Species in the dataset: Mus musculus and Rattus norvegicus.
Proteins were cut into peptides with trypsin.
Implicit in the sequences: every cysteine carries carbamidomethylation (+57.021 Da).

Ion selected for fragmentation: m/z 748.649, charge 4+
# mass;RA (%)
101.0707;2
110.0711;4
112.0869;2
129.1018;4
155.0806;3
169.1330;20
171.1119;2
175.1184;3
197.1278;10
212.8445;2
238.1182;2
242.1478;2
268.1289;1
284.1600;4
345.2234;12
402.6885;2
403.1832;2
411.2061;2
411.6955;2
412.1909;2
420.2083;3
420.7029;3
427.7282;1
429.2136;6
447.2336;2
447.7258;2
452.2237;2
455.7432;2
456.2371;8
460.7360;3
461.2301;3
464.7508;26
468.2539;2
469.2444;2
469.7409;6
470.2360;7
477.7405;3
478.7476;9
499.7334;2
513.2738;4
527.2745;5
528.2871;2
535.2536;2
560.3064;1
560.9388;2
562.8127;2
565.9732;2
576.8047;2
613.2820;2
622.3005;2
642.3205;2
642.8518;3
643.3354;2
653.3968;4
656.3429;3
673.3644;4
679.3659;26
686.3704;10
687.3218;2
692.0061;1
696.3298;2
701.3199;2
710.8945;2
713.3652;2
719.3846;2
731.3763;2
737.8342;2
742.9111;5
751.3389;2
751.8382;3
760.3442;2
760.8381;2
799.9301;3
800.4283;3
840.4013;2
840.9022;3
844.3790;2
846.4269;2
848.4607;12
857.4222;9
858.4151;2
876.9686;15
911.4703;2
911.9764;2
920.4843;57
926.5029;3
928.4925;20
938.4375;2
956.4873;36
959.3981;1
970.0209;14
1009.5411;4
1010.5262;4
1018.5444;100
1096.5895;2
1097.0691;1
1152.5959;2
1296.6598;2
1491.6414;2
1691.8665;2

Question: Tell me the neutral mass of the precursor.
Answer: Take the m/z, subtract 1.00728, multiply what remains by 4, and you get 2990.567 Da.

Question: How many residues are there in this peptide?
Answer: Peptide length = 28 residues.

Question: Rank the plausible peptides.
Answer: RKENQGSGVPVSGPNLSTTRPIQQDLGR, 0.99

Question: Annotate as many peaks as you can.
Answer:
y1 175.1184
y3 345.2234
y8 926.5029
y11²⁺ 642.8518
y12²⁺ 686.3704
y13²⁺ 742.9111
y14²⁺ 799.9301
y15²⁺ 848.4607
y15³⁺ 565.9732
y16²⁺ 876.9686
y17²⁺ 920.4843
y18²⁺ 970.0209
y19²⁺ 1018.5444
y19³⁺ 679.3659
y21²⁺ 1096.5895
b4 528.2871
b5 656.3429
b6 713.3652
b8 857.4222
b8²⁺ 429.2136
b9 956.4873
b9²⁺ 478.7476
b10²⁺ 527.2745
b11²⁺ 576.8047
b13 1296.6598
y17-H2O²⁺ 911.4703
y17-NH3²⁺ 911.9764
y19-H2O²⁺ 1009.5411
b8-NH3 840.4013
b8-H2O²⁺ 420.2083
b8-NH3²⁺ 420.7029
b9-H2O²⁺ 469.7409
b9-NH3²⁺ 470.2360
a9 928.4925
GP internal 155.0806
VP-CO internal 169.1330
LG internal 171.1119
VP internal 197.1278
IQ internal 242.1478
PVS internal 284.1600
immonium Q 101.0707
immonium R-NH3 112.0869
y14²⁺+i 800.4283
b8+i 858.4151

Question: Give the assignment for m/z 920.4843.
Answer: The peak at m/z 920.4843 is y17²⁺: the last 17 residues (SGPNLSTTRPIQQDLGR), charge 2+.

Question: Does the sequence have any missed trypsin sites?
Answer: Yes, 2: after R1 and K2.

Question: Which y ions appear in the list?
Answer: y1, y3, y8, y11, y12, y13, y14, y15, y16, y17, y18, y19 and y21.

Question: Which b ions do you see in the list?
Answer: b4, b5, b6, b8, b9, b10, b11 and b13.